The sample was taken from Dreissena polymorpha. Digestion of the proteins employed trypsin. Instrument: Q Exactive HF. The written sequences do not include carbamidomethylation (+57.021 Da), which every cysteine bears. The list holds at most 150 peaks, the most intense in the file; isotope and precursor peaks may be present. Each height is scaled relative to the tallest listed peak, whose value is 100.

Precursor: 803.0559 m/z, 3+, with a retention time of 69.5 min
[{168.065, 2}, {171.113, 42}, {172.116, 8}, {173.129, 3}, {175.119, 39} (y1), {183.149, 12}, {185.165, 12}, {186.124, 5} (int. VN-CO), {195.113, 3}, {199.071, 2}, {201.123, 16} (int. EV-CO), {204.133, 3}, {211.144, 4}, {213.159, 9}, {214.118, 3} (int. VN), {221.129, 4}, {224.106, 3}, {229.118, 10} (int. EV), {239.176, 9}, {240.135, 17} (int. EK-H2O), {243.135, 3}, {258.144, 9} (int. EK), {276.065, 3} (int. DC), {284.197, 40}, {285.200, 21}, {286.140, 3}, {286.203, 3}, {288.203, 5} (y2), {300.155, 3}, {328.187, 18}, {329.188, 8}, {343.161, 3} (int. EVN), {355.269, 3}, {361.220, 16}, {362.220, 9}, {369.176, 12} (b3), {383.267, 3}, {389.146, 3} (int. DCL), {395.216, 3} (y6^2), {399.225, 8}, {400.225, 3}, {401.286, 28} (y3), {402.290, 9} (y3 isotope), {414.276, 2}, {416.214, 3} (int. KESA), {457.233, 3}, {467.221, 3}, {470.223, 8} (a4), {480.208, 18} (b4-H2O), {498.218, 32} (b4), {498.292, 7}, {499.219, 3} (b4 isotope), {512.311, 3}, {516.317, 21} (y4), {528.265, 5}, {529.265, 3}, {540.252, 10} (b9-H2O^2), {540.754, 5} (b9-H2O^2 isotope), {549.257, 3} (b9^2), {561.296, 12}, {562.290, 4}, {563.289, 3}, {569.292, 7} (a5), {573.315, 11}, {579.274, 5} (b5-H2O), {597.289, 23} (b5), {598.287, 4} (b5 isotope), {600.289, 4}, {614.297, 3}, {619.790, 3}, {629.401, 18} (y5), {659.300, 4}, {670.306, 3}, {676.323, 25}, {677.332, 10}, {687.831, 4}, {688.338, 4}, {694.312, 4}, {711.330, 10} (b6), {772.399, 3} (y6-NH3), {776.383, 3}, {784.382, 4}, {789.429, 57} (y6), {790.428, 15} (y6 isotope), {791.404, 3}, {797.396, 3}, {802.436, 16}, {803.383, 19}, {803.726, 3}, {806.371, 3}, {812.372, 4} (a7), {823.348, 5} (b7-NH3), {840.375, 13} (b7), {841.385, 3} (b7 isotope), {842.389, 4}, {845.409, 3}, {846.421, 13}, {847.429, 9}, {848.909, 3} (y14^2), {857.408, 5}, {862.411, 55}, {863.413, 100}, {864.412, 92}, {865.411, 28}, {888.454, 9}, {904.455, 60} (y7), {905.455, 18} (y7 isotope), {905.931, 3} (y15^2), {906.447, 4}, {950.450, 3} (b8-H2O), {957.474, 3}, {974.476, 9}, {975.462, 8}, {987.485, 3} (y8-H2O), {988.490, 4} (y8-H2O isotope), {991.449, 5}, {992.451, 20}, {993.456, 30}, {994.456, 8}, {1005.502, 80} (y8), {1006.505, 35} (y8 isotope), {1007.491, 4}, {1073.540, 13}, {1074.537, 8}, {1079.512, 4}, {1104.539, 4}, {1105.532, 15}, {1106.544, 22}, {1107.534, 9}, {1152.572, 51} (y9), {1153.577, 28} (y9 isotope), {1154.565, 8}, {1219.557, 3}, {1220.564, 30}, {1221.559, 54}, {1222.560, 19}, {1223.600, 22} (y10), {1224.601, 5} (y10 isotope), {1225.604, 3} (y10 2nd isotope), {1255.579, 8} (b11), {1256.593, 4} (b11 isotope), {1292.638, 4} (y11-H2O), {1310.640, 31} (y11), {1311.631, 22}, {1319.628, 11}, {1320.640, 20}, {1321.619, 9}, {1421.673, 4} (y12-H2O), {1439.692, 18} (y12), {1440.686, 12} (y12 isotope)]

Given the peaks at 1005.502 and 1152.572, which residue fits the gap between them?
Subtraction gives 147.070, which matches the residue mass of phenylalanine (F) (147.068).

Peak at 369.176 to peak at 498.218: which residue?
The step is 129.042; glutamate (E) has residue mass 129.043 and matches it.

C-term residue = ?
It is arginine (R).

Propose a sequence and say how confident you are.
[Gln->pyro-Glu]-QEKEVNEKESAFTDCLDLLR
Reliability: firm

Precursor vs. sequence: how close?
m/z (calc) = 803.0530; error = +3.6 ppm.

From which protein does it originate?
Fibrinogen C-terminal domain-containing protein (DPMN_008971, A0A9D4RXT6), residues 135 to 154.

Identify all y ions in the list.
y1, y2, y3, y4, y5, y6, y7, y8, y9, y10, y11, y12, y14 and y15.

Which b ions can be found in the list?
b3, b4, b5, b6, b7, b9 and b11.